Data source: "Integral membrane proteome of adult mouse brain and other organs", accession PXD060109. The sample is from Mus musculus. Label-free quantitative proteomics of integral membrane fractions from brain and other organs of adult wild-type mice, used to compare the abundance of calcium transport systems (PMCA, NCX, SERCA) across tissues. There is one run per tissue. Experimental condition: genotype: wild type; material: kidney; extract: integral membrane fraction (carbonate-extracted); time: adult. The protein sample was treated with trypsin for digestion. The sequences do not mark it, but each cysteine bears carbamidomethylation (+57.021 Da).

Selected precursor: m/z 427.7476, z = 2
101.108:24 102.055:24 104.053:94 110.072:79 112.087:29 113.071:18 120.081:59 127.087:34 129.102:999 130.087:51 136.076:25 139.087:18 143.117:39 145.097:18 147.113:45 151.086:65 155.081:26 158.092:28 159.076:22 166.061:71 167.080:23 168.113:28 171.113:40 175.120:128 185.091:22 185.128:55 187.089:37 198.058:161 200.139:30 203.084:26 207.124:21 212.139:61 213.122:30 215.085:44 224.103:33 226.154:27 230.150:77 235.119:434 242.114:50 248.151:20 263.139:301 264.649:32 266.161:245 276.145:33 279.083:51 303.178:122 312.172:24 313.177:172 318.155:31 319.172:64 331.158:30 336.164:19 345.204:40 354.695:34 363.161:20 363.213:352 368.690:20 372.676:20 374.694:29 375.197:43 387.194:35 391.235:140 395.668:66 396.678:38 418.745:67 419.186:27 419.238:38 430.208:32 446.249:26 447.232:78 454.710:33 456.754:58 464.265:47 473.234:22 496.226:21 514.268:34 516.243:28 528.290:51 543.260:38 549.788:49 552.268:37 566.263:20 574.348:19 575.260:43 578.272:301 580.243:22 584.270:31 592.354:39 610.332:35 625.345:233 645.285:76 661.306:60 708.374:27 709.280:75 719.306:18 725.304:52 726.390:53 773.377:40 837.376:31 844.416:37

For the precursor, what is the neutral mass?
Computed: 853.481 Da. Method: (m/z − 1.00728) × 2.

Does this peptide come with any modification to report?
No, there is none to report.

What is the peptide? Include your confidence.
1. KTPHKPF [99%]

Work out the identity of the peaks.
101.108: a1 | 110.072: H immonium | 120.081: F immonium | 212.139: b2-18 | 213.122: b2-17 | 230.150: b2 | 263.139: y2 | 264.649: y4^2 | 313.177: y5^2 | 318.155: int TPH-18 | 336.164: int TPH | 345.204: b6^2 | 354.695: y6-18^2 | 363.213: int PHK | 391.235: y3 | 418.745: p-18^2 | 419.238: p-17^2 | 446.249: b4-18 | 447.232: b4-17 | 464.265: b4 | 528.290: y4 | 574.348: b5-18 | 592.354: b5 | 625.345: y5 | 708.374: y6-18 | 726.390: y6

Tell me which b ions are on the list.
b2, b4, b5 and b6.

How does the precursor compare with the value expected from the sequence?
Calculated m/z: 427.7478; error: -0.4 ppm.